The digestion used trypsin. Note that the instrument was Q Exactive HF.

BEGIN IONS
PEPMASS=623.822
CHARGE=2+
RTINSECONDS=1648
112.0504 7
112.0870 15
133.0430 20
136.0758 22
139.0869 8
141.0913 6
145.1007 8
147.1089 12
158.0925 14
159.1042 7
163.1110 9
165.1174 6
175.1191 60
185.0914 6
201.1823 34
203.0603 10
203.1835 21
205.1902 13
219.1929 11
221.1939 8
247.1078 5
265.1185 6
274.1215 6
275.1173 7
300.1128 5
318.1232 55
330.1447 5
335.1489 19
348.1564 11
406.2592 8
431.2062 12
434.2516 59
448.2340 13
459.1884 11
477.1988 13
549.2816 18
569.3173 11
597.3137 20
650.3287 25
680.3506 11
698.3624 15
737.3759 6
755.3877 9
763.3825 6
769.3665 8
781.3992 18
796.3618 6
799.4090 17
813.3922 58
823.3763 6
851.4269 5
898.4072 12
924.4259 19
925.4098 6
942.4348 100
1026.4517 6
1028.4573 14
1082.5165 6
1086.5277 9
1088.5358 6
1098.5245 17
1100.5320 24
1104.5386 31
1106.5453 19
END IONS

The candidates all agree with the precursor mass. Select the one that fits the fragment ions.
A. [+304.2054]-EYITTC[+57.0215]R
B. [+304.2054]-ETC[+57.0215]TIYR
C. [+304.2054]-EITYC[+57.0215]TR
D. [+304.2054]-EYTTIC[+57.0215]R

Candidate D.

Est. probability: 99%
Labelled peaks: 112.09 = immonium R-NH3, 133.04 = immonium C(cam), 136.08 = immonium Y, 158.09 = y1-NH3, 175.12 = y1, 247.11 = internal YT-H2O, 265.12 = internal YT, 274.12 = internal IC[+57.0215], 318.12 = y2-NH3, 335.15 = y2, 406.26 = a1, 431.21 = y3-NH3, 434.25 = b1, 448.23 = y3, 549.28 = y4, 569.32 = a2, 597.31 = b2, 650.33 = y5, 680.35 = b3-H2O, 698.36 = b3, 781.40 = b4-H2O, 796.36 = y6-NH3, 799.41 = b4, 813.39 = y6